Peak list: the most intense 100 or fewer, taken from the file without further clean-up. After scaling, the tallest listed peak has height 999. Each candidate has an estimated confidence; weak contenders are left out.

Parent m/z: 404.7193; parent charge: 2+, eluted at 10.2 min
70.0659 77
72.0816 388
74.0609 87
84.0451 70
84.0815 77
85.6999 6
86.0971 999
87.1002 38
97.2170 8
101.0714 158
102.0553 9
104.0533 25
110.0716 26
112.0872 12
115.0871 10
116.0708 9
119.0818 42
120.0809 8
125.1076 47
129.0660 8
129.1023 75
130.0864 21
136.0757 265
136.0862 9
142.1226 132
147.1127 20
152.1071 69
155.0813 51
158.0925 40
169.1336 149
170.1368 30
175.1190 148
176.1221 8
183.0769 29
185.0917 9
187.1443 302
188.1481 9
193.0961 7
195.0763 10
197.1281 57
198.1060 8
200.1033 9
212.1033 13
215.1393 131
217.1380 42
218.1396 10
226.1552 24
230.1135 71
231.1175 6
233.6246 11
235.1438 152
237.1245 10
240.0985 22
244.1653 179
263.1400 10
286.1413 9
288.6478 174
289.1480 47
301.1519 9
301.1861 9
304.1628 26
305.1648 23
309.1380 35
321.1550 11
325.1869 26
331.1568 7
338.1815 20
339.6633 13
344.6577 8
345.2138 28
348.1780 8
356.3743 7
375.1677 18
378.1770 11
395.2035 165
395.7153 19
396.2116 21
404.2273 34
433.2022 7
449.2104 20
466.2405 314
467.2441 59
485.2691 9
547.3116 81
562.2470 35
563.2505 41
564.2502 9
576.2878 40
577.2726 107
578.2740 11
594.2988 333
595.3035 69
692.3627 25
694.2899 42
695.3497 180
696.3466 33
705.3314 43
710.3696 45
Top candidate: LTQAGYR
Posterior probability: 99%
Alternatives: none found
Modifications: none
Share of listed intensity explained: 59%
Protein: M18 family aminopeptidase (MXAN_2382, Q1D9S1)
Protein's organism: Myxococcus xanthus
Precursor neutral mass: 807.424 Da
Ions assigned:
74.0609,Imm-T
84.0451,Imm-Q-NH3
86.0971,Imm-L/I
87.1002,Imm-L/I+i
101.0714,Imm-Q
112.0872,Imm-R-NH3
129.0660,internal AG
136.0757,Imm-Y
158.0925,y1-NH3
175.1190,y1
176.1221,y1+i
187.1443,a2
188.1481,a2+i
197.1281,b2-H2O
200.1033,internal QA
212.1033,internal TQ-H2O
215.1393,b2
230.1135,internal TQ
231.1175,internal TQ+i
233.6246,y4^2
301.1519,internal TQA
321.1550,y2-NH3
325.1869,b3-H2O
338.1815,y2
339.6633,y6-NH3^2
348.1780,y6^2
378.1770,y3-NH3
395.2035,y3
395.7153,precursor-H2O^2
449.2104,y4-NH3
466.2405,y4
467.2441,y4+i
577.2726,y5-NH3
578.2740,y5-NH3+i
594.2988,y5
595.3035,y5+i
695.3497,y6
696.3466,y6+i

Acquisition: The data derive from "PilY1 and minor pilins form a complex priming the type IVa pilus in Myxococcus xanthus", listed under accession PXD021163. The specimen is from Myxococcus xanthus DK 1622. Conditions of this sample: strain: DK1622 derivative. The protease here was trypsin. Tandem mass spectra were obtained on Q Exactive.